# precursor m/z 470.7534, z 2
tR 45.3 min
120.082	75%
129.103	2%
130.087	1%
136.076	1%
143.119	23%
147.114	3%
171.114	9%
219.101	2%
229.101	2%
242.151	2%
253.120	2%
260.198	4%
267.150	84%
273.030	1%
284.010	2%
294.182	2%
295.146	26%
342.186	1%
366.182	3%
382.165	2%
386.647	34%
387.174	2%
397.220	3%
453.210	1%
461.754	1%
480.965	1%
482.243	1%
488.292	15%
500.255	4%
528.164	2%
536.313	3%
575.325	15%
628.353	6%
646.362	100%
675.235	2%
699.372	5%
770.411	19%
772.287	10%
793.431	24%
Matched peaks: 147.114 = y1 +K; 260.198 = y2 +L; 488.292 = y4 +PM; 575.325 = y5 +S; 646.362 = y6 +A; 793.431 = y7 +F; 397.220 = y7^2+; 295.146 = b2 +FF; 366.182 = b3 +A; 453.210 = b4 +S; 129.103 = y1-H2O; 130.087 = y1-NH3; 628.353 = y6-H2O; 267.150 = a2; 461.754 = p-H2O^2+; 229.101 = PM internal; 342.186 = PML internal; 387.174 = ASPM internal; 120.082 = imm. F
Candidates, best first:
  FFASPMLK [99%]
Formula: C46H69N9O10S
Error: +3.7 ppm
Explained intensity: 74%
From protein: Rac GTPase-activating protein 1 (RACGAP1, Q9H0H5)
Location: 625-632
Taxon: Homo sapiens
Measured neutral mass: 939.492 Da

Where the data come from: The sample analysed here came from Homo sapiens. Fragmentation was carried out by HCD.